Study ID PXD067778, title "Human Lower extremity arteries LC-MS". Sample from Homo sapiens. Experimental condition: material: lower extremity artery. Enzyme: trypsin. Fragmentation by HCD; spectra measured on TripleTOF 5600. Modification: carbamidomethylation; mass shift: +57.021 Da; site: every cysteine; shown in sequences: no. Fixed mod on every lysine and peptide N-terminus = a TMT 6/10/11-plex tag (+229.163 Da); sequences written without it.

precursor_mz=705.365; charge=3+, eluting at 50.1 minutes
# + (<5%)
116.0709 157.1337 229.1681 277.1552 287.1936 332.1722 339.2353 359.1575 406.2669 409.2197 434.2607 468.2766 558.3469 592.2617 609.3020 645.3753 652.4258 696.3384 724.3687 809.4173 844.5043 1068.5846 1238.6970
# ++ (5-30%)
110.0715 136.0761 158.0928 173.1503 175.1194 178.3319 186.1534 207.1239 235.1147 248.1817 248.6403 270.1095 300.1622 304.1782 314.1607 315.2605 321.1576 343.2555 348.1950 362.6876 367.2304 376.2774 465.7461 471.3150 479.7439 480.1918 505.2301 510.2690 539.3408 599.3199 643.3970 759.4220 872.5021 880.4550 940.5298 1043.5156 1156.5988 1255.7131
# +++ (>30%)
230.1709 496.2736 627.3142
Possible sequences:
* HEMPPHIYAIADTAYR - 99%
Mods: only the fixed ones; Molecular formula: C93[13C]4H145N24[15N]O26S; Cleavages seen: 12 of 15; Protein's organism: Homo sapiens; Precursor neutral mass: 2113.073 Da; Stretches of unproven order: P5-H6, A11-D12, A14-Y15
Peak identities:
mz,ion
110.0715,immonium H
136.0761,immonium Y
158.0928,y1-NH3+
175.1194,y1+
230.1709,cleaved tag
248.6403,b2++
277.1552,internal IY
314.1607,b3++
321.1576,y2-NH3+
332.1722,internal PPH
339.2353,a1+
348.1950,internal IYA
359.1575,internal ADTA
362.6876,b4++
367.2304,b1+
409.2197,y3+
468.2766,a2+
479.7439,b6++
496.2736,b2+
510.2690,y4+
599.3199,a3+
609.3020,b3-H2O+
627.3142,b3+
696.3384,y6+
724.3687,b4+
809.4173,y7+
880.4550,y8+
1043.5156,y9+
1156.5988,y10+
Apparently also in the isolation window: LQSSNLYK, 2+, precursor 705.92. Ions: y1+ 376.2774, b2+ 471.3150, y2+ 539.3408, b3+ 558.3469, b4+ 645.3753, y3+ 652.4258, b5+ 759.4220, b6+ 872.5021, y6+ 940.5298